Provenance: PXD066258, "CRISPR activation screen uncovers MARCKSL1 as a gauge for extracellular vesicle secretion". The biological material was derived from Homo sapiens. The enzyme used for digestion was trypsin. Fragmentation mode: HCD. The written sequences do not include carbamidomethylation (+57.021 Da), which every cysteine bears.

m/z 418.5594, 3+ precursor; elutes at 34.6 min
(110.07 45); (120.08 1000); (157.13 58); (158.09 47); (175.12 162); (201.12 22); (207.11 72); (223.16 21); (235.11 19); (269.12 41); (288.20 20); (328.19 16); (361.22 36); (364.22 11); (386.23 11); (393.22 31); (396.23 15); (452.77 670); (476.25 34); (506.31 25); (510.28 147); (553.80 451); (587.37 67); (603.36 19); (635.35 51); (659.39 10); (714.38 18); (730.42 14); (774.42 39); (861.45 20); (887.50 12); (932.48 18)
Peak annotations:
imm F 120.08
y1-NH3+ 158.09
y1+ 175.12
a2+ 207.11
b2+ 235.11
y3+ 393.22
y6++ 396.23
y7++ 452.77
y4+ 506.31
y8++ 510.28
y9++ 553.80
y5+ 635.35
y6-NH3+ 774.42
b7+ 861.45
y7-NH3+ 887.50
Interpretation: FSDLRELFAR - 99%
PTMs: none | Explained intensity: 86% | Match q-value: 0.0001 | Source protein: Exocyst complex component 1 (EXOC1, Q9NV70) | Protein positions: 336-345 | Species: Homo sapiens